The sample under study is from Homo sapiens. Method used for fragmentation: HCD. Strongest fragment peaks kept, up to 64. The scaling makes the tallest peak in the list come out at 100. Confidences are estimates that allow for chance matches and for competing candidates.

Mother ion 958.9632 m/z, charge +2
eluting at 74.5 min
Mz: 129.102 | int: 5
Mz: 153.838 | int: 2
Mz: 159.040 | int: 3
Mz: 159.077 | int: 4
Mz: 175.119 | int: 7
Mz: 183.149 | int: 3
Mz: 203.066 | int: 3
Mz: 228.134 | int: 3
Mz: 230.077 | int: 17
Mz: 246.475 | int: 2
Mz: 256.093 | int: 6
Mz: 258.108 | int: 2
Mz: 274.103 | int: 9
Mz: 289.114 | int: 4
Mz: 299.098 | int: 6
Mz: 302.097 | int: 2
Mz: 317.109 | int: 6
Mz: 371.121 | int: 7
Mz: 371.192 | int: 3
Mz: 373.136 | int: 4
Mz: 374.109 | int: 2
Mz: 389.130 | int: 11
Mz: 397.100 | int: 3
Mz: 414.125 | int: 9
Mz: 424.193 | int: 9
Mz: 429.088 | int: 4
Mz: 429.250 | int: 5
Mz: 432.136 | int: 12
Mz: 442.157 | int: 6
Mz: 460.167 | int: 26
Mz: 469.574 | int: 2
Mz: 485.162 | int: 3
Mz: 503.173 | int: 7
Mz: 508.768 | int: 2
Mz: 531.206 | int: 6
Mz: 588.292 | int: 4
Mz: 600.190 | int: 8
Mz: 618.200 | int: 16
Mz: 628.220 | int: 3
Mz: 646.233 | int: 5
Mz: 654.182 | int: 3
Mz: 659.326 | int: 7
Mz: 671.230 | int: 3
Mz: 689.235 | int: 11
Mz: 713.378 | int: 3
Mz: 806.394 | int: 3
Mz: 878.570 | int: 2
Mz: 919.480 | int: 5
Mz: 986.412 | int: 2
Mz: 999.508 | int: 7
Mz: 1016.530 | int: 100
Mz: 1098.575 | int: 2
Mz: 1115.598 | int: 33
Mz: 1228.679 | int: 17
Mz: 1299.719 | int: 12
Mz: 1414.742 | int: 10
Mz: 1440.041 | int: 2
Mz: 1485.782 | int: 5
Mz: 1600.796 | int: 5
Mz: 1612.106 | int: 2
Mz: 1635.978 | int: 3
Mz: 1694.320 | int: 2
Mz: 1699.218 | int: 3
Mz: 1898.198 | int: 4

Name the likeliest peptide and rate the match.
- [Carbamyl]-DASDADALVPLFAFHER	0.99

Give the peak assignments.
159.040 b(1); 159.077 internal-AS; 175.119 y(1); 203.066 internal-SD; 230.077 b(2); 256.093 internal-ASD-H2O; 258.108 internal-ADA; 274.103 internal-ASD; 289.114 a(3); 299.098 b(3)-H2O; 302.097 internal-DAD; 317.109 b(3); 371.192 internal-ADAL; 373.136 internal-DADA; 389.130 internal-SDAD; 414.125 b(4)-H2O; 424.193 y(3)-NH3; 429.250 internal-PLFA; 432.136 b(4); 485.162 b(5)-H2O; 503.173 b(5); 508.768 y(8)^2+; 588.292 y(4); 600.190 b(6)-H2O; 618.200 b(6); 659.326 y(5); 671.230 b(7)-H2O; 689.235 b(7); 713.378 internal-PLFAFH; 806.394 y(6); 919.480 y(7); 999.508 y(8)-NH3; 1016.530 y(8); 1098.575 y(9)-NH3; 1115.598 y(9); 1228.679 y(10); 1299.719 y(11); 1414.742 y(12); 1485.782 y(13); 1600.796 y(14)